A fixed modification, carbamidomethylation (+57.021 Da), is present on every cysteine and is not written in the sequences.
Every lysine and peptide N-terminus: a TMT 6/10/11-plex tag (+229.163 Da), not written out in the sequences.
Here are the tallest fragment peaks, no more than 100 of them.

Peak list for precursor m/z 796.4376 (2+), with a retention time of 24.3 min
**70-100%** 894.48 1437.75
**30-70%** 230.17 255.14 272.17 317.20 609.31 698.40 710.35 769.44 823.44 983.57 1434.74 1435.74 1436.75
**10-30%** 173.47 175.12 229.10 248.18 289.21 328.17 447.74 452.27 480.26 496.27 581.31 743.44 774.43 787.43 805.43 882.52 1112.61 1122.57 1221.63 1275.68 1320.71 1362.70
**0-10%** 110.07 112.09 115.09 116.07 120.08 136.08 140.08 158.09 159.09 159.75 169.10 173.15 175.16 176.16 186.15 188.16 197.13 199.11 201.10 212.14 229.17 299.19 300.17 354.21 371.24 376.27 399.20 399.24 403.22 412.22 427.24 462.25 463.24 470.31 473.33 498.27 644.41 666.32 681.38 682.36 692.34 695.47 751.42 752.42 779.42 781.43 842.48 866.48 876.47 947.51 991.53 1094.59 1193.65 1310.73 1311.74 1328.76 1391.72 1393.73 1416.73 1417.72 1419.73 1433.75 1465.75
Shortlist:
1. SYETIAPMVVPR (secure)
Molecular formula: C69[13C]4H119N16[15N]O20S; Calculated mass: 1590.8643 Da; Share of listed intensity explained: 62%; Bonds covered: 11 of 11; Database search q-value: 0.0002; Protein match: V-type proton ATPase subunit C (CTHT_0059350, G0SEQ7); Taxon: Chaetomium thermophilum; Precursor neutral mass: 1590.861 Da; Residues the ladder does not order: none
Annotation: 112.09 Imm-R-NH3 | 136.08 Imm-Y | 158.09 y1-NH3 | 169.10 internal-AP | 175.12 y1 | 197.13 internal-VP | 201.10 internal-PM-CO | 229.10 internal-PM | 230.17 tag ion | 255.14 y2-NH3 | 272.17 y2 | 289.21 a1 | 317.20 b1 | 328.17 internal-PMV | 354.21 y3-NH3 | 371.24 y3 | 399.20 internal-APMV | 427.24 internal-PMVV | 452.27 a2 | 462.25 b2-H2O | 470.31 y4 | 480.26 b2 | 581.31 a3 | 609.31 b3 | 681.38 y6-NH3 | 682.36 a4 | 692.34 b4-H2O | 698.40 y6 | 710.35 b4 | 752.42 y7-NH3 | 769.44 y7 | 787.43 parent-H2O 2+ | 805.43 b5-H2O | 823.44 b5 | 866.48 a6 | 876.47 b6-H2O | 882.52 y8 | 894.48 b6 | 983.57 y9 | 991.53 b7 | 1112.61 y10 | 1122.57 b8 | 1193.65 a9 | 1221.63 b9 | 1275.68 y11 | 1320.71 b10

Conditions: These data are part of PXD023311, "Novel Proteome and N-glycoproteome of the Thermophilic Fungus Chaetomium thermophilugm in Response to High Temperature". Origin (species): Thermochaetoides thermophila. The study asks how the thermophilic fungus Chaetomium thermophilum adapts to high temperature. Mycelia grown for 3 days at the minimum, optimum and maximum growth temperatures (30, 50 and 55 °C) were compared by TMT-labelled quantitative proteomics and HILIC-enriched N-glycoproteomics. Conditions of this sample: strain: CGMCC 3.17990; material: mycelium; medium: CCM medium; time: 3 days growth; temperature: 30, 50 and 55 °C mixed in one TMT set; fraction: 14. Protein digestion was performed with trypsin. Fragmentation by HCD; spectra measured on Q Exactive Plus.